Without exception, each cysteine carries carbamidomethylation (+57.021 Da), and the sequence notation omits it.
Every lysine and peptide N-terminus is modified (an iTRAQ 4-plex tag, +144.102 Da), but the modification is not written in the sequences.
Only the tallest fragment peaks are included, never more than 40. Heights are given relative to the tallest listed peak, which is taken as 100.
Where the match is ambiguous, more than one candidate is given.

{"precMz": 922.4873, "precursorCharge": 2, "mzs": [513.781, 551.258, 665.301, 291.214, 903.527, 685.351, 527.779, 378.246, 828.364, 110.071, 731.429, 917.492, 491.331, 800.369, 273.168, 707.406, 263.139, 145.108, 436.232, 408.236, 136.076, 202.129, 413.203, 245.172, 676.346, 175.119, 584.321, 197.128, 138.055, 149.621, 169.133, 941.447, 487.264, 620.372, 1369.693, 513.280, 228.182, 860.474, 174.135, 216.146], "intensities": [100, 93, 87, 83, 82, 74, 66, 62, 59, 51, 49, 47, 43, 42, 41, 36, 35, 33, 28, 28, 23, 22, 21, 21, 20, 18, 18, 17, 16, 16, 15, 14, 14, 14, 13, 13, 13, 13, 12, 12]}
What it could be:
1) GAYDNYIPVSELSK [0.99]
Chemical formula: C78[13C]6H130N18[15N]2O26
Mass error: -0.4 ppm
Intensity explained: 60%
Cleavages seen: 12 of 13
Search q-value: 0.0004
Organism: Mus musculus
Neutral mass: 1842.960 Da
Peak annotations: 291.214 is y1, 378.246 is y2, 491.331 is y3, 620.372 is y4, 707.406 is y5, 903.527 is y7, 202.129 is b1, 273.168 is b2, 436.232 is b3, 551.258 is b4, 665.301 is b5, 828.364 is b6, 941.447 is b7, 174.135 is a1, 245.172 is a2, 408.236 is a3, 800.369 is a6, 169.133 is int. PV-28, 197.128 is int. PV, 413.203 is int. PVSE, 136.076 is immonium Y, 145.108 is intact tag

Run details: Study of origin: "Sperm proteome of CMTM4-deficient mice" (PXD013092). Sample source (organism): Mus musculus. Sample details: material: sperm; itraq mix: Cmtm4 knockout and wild type. Protein digestion was performed with trypsin. The experiment used Q Exactive as its mass spectrometer.